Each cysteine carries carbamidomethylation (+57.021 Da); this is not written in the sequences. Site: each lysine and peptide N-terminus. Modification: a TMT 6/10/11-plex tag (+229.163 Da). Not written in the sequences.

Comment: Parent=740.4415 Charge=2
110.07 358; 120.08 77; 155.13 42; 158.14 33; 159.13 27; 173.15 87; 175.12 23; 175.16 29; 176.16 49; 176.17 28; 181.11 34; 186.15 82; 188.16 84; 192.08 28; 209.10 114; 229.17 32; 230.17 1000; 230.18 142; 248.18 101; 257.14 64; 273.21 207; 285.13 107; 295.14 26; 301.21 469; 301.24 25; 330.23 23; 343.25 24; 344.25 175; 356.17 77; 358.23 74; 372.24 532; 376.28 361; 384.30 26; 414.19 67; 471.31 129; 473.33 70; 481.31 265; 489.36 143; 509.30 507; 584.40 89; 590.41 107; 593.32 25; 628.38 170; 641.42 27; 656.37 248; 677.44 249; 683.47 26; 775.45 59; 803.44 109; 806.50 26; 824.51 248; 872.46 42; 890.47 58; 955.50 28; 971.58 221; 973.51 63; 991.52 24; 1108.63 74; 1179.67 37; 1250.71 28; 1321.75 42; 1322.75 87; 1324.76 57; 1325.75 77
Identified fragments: 110.07 [H immonium], 120.08 [F immonium], 181.11 [internal AH-CO], 209.10 [internal AH], 230.17 [tag ion], 257.14 [internal HF-CO], 273.21 [a1], 285.13 [internal HF], 295.14 [internal FF], 301.21 [b1], 344.25 [a2], 356.17 [internal AHF], 372.24 [b2], 376.28 [y1], 481.31 [a3], 489.36 [y2], 509.30 [b3], 590.41 [y3], 628.38 [a4], 656.37 [b4], 677.44 [y4], 775.45 [a5], 803.44 [b5], 806.50 [y5-H2O], 824.51 [y5], 872.46 [b6-H2O], 890.47 [b6], 971.58 [y6], 973.51 [b7-H2O], 991.52 [b7], 1108.63 [y7], 1179.67 [y8]
Assignment: AAHFFSTLK
Certainty: high
Calculated mass: 1478.8651 Da; Share of listed intensity explained: 78%; Bonds covered: 8 of 8; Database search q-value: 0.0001; Source protein: Acylglycerol kinase, mitochondrial (AGK, Q53H12); Taxon: Homo sapiens; Measured neutral mass: 1478.868 Da

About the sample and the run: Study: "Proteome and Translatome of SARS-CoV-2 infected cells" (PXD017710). The sample was taken from Homo sapiens. Conditions of this sample: run type: fraction series; material: cells; fraction: 8. Protease: trypsin. Note that the data were acquired on Q Exactive HF with HCD fragmentation.